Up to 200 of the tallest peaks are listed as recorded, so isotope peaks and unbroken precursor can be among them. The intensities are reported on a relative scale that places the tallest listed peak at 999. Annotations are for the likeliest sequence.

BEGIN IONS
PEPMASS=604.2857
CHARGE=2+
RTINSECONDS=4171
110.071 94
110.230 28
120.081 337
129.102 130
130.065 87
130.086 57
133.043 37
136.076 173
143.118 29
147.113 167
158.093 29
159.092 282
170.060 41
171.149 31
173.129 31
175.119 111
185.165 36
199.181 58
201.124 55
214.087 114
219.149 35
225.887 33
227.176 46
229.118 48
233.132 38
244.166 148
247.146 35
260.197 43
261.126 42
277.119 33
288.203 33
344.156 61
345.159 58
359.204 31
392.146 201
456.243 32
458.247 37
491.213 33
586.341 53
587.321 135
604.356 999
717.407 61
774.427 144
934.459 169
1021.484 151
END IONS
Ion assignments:
175.119	y1 +R
717.407	y6
359.204	y6(2+)
774.427	y7 +G
934.459	y8 +C(cam)
1021.484	y9 +S
158.093	y1-NH3
120.081	imm F
133.043	imm C(cam)
159.092	imm W
Candidate: WSC(cam)GPANLFR
Estimated probability: 99%
Chemical formula: C54H78N16O14S
Calculated mass: 1206.5604 Da
Share of listed intensity explained: 29%
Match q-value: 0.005
Precursor neutral mass: 1206.557 Da
Residues the ladder does not order: P5-F9

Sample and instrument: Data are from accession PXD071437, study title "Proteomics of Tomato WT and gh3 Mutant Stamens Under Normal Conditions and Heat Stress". Taxon: Solanum lycopersicum. Sample conditions: strain: Micro-Tom; material: stamens from 10 mm floral buds. For digestion, trypsin was used. The instrument was Q Exactive.